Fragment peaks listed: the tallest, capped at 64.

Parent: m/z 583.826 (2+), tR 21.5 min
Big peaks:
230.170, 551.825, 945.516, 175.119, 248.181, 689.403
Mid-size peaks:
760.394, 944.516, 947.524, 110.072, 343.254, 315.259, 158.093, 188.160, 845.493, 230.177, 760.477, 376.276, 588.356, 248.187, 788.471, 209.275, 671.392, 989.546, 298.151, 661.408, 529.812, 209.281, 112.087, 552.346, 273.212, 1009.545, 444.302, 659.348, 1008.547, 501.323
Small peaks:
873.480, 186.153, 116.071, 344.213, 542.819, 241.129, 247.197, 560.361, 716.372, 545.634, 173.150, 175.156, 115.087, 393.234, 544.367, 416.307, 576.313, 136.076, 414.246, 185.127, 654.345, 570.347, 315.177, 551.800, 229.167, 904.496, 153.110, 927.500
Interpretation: [+229.1629]-LTGSTVGM[+15.9949]R
Conf.: 99%
Elemental formula: C45[13C]4H88N13[15N]O16S
Matched intensity: 57%
Cleavages seen: 8 of 8
From protein: Diphosphomevalonate decarboxylase (MVD, P53602)
Position in protein: 208-216
Organism: Homo sapiens
Annotation:
  175.12 y1
  343.25 b1
  444.30 b2
  501.32 b3
  588.36 b4
  689.40 b5
  788.47 b6
  845.49 b7
  158.09 y1-NH3
  315.18 y3-CH4SO
  414.25 y4-CH4SO
  659.35 y7-CH4SO
  760.39 y8-CH4SO
  570.35 b4-H2O
  671.39 b5-H2O
  315.26 a1
  416.31 a2
  560.36 a4
  661.41 a5
  760.48 a6
  551.83 precursor-CH4SO++
  112.09 imm(R-NH3)
  230.17 intact tag

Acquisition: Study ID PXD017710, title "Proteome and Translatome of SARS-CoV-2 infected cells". The sample originates from Homo sapiens. Recorded for this sample: run type: fraction series; material: cells; fraction: 6. The protease here was trypsin. Instrument: Q Exactive HF; fragmentation: HCD.